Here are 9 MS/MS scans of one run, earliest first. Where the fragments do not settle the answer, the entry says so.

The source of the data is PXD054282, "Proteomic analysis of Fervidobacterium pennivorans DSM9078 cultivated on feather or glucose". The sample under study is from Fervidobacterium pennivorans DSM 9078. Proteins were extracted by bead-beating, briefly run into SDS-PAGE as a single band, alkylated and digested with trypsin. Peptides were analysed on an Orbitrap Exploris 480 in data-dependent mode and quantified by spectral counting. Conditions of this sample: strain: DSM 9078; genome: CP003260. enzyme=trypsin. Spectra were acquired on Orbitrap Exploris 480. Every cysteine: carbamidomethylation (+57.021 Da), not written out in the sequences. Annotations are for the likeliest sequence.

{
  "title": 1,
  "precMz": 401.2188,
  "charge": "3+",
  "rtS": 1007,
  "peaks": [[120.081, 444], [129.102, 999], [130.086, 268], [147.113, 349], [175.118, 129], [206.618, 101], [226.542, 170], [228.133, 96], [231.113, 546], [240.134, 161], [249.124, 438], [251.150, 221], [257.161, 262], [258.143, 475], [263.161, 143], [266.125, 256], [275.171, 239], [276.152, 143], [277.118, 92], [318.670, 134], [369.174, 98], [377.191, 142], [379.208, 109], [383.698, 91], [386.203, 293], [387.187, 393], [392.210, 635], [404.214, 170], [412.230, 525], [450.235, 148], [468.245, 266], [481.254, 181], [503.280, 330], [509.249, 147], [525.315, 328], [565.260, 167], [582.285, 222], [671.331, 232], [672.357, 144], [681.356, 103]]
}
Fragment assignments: [(147.113, "y1"), (276.152, "y2"), (404.214, "y3"), (503.280, "y4"), (387.187, "b3"), (129.102, "y1-H2O"), (130.086, "y1-NH3"), (258.143, "y2-H2O"), (386.203, "y3-H2O"), (369.174, "b3-H2O"), (468.245, "b4-H2O"), (582.285, "b5-H2O"), (681.356, "b6-H2O")]
Suggested sequence: EEKVNVVQEK
Match confidence: 99%
Calculated mass: 1200.6350 Da; Mass error: -0.4 ppm; Intensity explained: 40%; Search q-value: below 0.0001

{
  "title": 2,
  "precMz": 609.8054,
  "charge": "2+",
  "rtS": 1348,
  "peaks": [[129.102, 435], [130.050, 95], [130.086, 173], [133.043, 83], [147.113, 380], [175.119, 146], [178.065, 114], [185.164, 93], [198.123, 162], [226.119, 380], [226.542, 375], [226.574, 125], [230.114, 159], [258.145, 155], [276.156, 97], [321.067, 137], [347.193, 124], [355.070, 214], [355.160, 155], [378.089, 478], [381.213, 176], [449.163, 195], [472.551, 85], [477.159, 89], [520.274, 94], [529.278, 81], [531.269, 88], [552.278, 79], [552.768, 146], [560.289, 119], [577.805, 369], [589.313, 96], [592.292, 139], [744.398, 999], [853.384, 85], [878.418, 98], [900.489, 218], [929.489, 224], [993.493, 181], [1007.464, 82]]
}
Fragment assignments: [(147.113, "y1"), (276.156, "y2"), (347.193, "y3"), (589.313, "y5"), (993.493, "y8"), (226.119, "b2"), (355.160, "b3"), (129.102, "y1-H2O"), (130.086, "y1-NH3"), (258.145, "y2-H2O"), (929.489, "y8-CH4SO"), (552.278, "y9-H2O²⁺"), (552.768, "y9-NH3²⁺"), (198.123, "a2"), (577.805, "precursor-CH4SO²⁺")]
Suggested sequence: PQEM[Oxidation]KELAEK
Match confidence: 99%
Calculated mass: 1217.5962 Da; Mass error: +0.0 ppm; Intensity explained: 41%; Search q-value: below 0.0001

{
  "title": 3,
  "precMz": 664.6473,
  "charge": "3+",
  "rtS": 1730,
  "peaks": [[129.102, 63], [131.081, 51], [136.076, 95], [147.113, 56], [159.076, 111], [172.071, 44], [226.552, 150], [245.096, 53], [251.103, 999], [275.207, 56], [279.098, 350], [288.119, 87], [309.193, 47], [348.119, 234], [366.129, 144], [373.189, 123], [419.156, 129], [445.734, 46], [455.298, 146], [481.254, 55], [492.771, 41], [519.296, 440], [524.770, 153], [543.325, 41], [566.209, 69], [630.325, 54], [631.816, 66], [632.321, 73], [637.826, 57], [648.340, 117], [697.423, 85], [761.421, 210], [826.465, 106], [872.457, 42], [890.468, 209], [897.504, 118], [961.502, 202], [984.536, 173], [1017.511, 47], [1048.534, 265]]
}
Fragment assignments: [(543.325, "y5"), (1017.511, "y9"), (637.826, "y12²⁺"), (172.071, "b2")]
Suggested sequence: NGEGCTVTGVCGKEPTVAR
Match confidence: 60%
Could also be: another sequence or form (40%)

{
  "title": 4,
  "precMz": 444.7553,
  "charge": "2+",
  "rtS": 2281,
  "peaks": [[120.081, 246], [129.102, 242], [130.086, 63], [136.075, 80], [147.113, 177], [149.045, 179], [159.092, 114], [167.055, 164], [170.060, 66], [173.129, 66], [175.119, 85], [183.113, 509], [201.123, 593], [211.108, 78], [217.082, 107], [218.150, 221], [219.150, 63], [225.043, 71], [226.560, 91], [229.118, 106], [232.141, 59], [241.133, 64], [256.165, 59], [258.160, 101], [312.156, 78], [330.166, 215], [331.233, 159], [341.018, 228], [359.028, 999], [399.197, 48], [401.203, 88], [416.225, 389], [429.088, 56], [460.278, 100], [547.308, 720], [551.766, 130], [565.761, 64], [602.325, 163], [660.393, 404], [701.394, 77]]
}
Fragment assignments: [(147.113, "y1"), (218.150, "y2"), (331.233, "y3"), (460.278, "y4"), (547.308, "y5"), (660.393, "y6"), (229.118, "b2"), (129.102, "y1-H2O"), (130.086, "y1-NH3"), (211.108, "b2-H2O"), (201.123, "a2"), (312.156, "internal-ISE-H2O"), (330.166, "internal-ISE"), (401.203, "internal-SELA")]
Suggested sequence: EVISELAK
Match confidence: 99%
Calculated mass: 887.4964 Da; Mass error: -0.4 ppm; Intensity explained: 43%; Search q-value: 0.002

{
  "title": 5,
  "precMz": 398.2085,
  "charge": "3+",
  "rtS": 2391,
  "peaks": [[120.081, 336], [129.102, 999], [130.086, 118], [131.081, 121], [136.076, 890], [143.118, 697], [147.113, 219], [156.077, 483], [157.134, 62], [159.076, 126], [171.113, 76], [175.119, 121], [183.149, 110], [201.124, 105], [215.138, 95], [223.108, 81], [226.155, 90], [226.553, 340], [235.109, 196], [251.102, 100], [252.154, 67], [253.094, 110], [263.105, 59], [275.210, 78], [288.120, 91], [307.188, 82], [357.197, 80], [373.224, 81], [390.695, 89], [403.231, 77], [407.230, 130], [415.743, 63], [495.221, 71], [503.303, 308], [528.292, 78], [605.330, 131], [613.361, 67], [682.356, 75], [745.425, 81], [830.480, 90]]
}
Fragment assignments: [(156.077, "y1"), (528.292, "y4"), (390.695, "y6²⁺"), (171.113, "b2"), (143.118, "a2"), (373.224, "internal-PFK"), (495.221, "internal-LEHD"), (120.081, "Imm-F")]
Suggested sequence: GILEHDPFKH
Match confidence: 65%
Could also be: another sequence or form (35%)

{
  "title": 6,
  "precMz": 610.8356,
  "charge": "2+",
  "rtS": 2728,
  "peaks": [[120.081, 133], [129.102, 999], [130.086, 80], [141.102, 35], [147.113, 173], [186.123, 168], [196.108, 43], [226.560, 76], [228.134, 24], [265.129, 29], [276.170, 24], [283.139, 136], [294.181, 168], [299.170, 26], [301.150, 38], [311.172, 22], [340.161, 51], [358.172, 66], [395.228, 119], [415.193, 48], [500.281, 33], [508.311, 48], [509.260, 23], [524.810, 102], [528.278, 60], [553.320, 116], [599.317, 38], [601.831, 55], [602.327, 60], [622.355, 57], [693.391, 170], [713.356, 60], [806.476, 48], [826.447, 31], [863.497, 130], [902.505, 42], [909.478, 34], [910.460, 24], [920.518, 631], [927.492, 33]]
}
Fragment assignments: [(147.113, "y1"), (294.181, "y2"), (395.228, "y3"), (508.311, "y4"), (622.355, "y5"), (693.391, "y6"), (806.476, "y7"), (863.497, "y8"), (920.518, "y9"), (524.810, "y10²⁺"), (553.320, "y11²⁺"), (301.150, "b3"), (358.172, "b4"), (415.193, "b5"), (528.278, "b6"), (599.317, "b7"), (713.356, "b8"), (826.447, "b9"), (927.492, "b10"), (129.102, "y1-H2O"), (130.086, "y1-NH3"), (276.170, "y2-H2O"), (902.505, "y9-H2O"), (283.139, "b3-H2O"), (340.161, "b4-H2O"), (909.478, "b10-H2O"), (910.460, "b10-NH3"), (500.281, "a6"), (601.831, "precursor-H2O²⁺"), (602.327, "precursor-NH3²⁺"), (186.123, "internal-GK"), (228.134, "internal-NL"), (299.170, "internal-IAN"), (120.081, "Imm-F")]
Suggested sequence: DGKGGIANLTFK
Match confidence: 99%
Calculated mass: 1219.6561 Da; Mass error: +0.5 ppm; Intensity explained: 95%; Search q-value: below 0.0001

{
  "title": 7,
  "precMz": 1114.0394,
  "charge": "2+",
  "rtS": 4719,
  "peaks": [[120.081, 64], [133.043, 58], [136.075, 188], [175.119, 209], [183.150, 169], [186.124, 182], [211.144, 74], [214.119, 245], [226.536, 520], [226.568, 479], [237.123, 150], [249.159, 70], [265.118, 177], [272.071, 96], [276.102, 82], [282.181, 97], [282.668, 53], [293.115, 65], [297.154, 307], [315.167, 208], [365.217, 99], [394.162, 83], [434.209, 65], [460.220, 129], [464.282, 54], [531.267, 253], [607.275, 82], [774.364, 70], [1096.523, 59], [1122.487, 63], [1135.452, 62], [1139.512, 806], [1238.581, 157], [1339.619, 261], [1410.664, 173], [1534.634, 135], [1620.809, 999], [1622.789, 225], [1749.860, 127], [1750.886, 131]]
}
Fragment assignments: [(175.119, "y1"), (1139.512, "y8"), (1238.581, "y9"), (1339.619, "y10"), (1410.664, "y11"), (1620.809, "y13"), (1749.860, "y14"), (214.119, "b2"), (315.167, "b3"), (607.275, "b5"), (1122.487, "y8-NH3"), (297.154, "b3-H2O"), (460.220, "b4-H2O"), (186.124, "a2"), (183.150, "internal-PI-CO"), (211.144, "internal-PI"), (237.123, "internal-TY-CO"), (265.118, "internal-TY"), (282.181, "internal-PIA"), (293.115, "internal-YE"), (394.162, "internal-TYE"), (136.075, "Imm-Y")]
Suggested sequence: NVTYEPIATVPNTYYYYR
Match confidence: 99%
Calculated mass: 2226.0633 Da; Mass error: +0.4 ppm; Intensity explained: 66%; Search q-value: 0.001

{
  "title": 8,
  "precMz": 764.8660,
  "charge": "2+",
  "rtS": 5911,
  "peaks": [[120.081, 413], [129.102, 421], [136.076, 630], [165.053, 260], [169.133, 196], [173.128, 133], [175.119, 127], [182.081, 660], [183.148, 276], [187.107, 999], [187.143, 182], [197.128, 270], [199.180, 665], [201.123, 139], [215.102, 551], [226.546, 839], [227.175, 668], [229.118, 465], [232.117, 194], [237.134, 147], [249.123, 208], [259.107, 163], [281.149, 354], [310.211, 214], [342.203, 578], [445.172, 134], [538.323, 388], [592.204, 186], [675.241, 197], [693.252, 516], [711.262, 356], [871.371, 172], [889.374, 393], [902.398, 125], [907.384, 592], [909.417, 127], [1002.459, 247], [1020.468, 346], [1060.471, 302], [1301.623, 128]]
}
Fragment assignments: [(182.081, "y1"), (281.149, "y2"), (711.262, "b6"), (907.384, "b8"), (1020.468, "b9"), (259.107, "b2-H2O"), (445.172, "b4-H2O"), (592.204, "b5-H2O"), (693.252, "b6-H2O"), (889.374, "b8-H2O"), (1002.459, "b9-H2O"), (249.123, "a2"), (310.211, "internal-PVL"), (342.203, "internal-LID"), (538.323, "internal-PVLID"), (120.081, "Imm-F"), (136.076, "Imm-Y")]
Suggested sequence: EFEGM[Oxidation]TPVLIDVY
Match confidence: 90%
Calculated mass: 1527.7167 Da; Mass error: +0.5 ppm; Intensity explained: 46%; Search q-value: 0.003

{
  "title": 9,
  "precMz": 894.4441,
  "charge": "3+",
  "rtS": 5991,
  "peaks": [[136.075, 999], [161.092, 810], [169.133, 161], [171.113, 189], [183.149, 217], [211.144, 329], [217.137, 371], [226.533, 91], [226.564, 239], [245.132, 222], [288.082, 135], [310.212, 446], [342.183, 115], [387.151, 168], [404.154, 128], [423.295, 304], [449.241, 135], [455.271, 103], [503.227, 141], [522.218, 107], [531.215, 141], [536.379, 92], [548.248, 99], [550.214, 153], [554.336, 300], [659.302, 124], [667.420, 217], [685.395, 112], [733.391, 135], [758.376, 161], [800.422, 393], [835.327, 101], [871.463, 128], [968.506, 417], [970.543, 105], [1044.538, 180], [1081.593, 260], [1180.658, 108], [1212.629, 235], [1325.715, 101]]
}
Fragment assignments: [(161.092, "y2"), (245.132, "b2"), (342.183, "b3"), (455.271, "b4"), (554.336, "b5"), (667.420, "b6"), (1044.538, "b9"), (1212.629, "b11"), (1325.715, "b12"), (217.137, "a2"), (171.113, "internal-VA"), (183.149, "internal-PI-CO"), (211.144, "internal-PI"), (288.082, "internal-GDD"), (310.212, "internal-PIV"), (387.151, "internal-VGDD"), (423.295, "internal-PIVI"), (685.395, "internal-PIVIFD"), (136.075, "Imm-Y")]
Suggested sequence: IMPIVIFDDPALVGGNGYVGDDYVAA
Match confidence: 90%
Calculated mass: 2680.3095 Da; Mass error: +0.4 ppm; Intensity explained: 62%; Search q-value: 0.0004